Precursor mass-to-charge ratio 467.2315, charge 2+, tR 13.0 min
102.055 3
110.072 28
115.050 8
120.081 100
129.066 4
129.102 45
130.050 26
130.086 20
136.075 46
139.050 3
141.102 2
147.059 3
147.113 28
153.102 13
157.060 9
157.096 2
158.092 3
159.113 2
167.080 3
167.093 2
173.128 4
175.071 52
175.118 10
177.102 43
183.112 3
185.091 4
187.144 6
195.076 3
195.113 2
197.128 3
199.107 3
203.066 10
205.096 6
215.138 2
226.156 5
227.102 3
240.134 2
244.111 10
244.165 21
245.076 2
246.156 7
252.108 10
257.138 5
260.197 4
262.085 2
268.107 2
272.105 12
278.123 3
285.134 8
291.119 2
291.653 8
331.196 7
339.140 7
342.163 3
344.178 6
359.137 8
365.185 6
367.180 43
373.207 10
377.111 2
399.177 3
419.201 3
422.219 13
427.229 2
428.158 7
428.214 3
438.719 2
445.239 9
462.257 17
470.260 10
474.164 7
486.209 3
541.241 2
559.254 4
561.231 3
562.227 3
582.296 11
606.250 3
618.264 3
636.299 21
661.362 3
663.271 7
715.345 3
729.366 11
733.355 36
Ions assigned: 110.072 = imm H | 120.081 = imm F | 129.102 = y1-H2O | 130.086 = y1-NH3 | 147.113 = y1 | 177.102 = a2 | 205.096 = b2 | 226.156 = y2-H2O | 244.165 = y2 | 291.653 = y5²⁺ | 331.196 = y3 | 339.140 = int. HNS | 365.185 = y6²⁺ | 399.177 = int. FHN | 427.229 = y4-H2O | 428.214 = y4-NH3 | 438.719 = y7²⁺ | 445.239 = y4 | 486.209 = int. FHNS | 582.296 = y5 | 729.366 = y6
Best match: GFFHNSPK (prob. 99%)
Elemental formula: C44H60N12O11 | Matched intensity: 41% | Bond coverage: 7 of 7 | Source protein: NACHT, LRR and PYD domains-containing protein 3 (Nlrp3, Q8R4B8) | Residues: 680-687 | Species: Mus musculus | Precursor neutral mass: 932.448 Da | Termini: one end was not made by the enzyme

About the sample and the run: In terms of species, the sample is from Mus musculus. The peptides result from digestion with trypsin. The instrument in this experiment was Q Exactive HF; ions were fragmented by HCD.